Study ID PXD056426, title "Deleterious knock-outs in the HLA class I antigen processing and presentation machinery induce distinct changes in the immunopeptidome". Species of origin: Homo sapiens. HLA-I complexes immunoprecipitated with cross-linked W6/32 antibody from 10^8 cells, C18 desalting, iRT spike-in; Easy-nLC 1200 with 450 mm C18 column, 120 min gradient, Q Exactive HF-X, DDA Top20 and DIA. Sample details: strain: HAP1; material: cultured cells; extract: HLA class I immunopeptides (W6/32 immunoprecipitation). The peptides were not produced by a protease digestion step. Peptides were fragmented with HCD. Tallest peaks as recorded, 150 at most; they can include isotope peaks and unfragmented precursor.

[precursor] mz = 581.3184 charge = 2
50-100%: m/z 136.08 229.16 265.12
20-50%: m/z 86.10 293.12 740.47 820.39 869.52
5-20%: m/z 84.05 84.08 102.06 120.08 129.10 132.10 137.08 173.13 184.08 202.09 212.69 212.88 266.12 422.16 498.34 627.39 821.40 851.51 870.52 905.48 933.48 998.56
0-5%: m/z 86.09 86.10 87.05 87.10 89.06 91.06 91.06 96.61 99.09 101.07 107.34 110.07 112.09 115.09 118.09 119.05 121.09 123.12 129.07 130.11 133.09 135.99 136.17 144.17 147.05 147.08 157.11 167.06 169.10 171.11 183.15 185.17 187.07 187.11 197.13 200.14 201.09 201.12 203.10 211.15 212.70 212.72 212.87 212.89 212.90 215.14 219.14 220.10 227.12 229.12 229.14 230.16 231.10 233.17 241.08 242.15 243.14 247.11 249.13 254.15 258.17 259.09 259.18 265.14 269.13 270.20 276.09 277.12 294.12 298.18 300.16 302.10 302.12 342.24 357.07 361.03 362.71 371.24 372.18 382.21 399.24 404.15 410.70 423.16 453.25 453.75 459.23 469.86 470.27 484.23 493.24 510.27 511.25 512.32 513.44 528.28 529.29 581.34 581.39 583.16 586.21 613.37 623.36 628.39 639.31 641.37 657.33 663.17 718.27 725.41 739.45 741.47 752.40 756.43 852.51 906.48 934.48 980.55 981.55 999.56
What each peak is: 84.05 -> immonium E-H2O, 86.10 -> immonium L/I, 87.10 -> immonium L/I 13C, 102.06 -> immonium E, 112.09 -> immonium R-NH3, 132.10 -> y1+, 136.08 -> immonium Y, 137.08 -> immonium Y 13C, 211.15 -> y2-H2O+, 215.14 -> internal EL-CO, 229.16 -> y2+, 230.16 -> y2+ 13C, 231.10 -> internal EE-CO, 241.08 -> internal EE-H2O, 243.14 -> internal EL, 259.09 -> internal EE, 265.12 -> a2+, 266.12 -> a2+ 13C, 270.20 -> internal RI, 293.12 -> b2+, 294.12 -> b2+ 13C, 342.24 -> y3+, 372.18 -> internal EEL, 399.24 -> internal LER, 404.15 -> b3-H2O+, 410.70 -> b6++, 422.16 -> b3+, 423.16 -> b3+ 13C, 498.34 -> y4+, 512.32 -> internal LERI, 528.28 -> internal ELER, 529.29 -> internal ELER 13C, 627.39 -> y5+, 628.39 -> y5+ 13C, 740.47 -> y6+, 741.47 -> y6+ 13C, 820.39 -> b6+, 821.40 -> b6+ 13C, 851.51 -> y7-H2O+, 852.51 -> y7-H2O+ 13C, 869.52 -> y7+, 870.52 -> y7+ 13C, 905.48 -> a7+, 906.48 -> a7+ 13C, 933.48 -> b7+, 934.48 -> b7+ 13C, 980.55 -> y8-H2O+, 981.55 -> y8-H2O+ 13C, 998.56 -> y8+, 999.56 -> y8+ 13C
Sequence: YEELERIPL
Conf.: near certain, 99%
Modified residues: none | Formula: C53H84N12O17 | Matched intensity: 72% | Protein match: Selenoprotein M (SELENOM, Q8WWX9) | Protein positions: 89-97 | Species: Homo sapiens | Measured neutral mass: 1160.622 Da | Order not fixed by the main ion series: none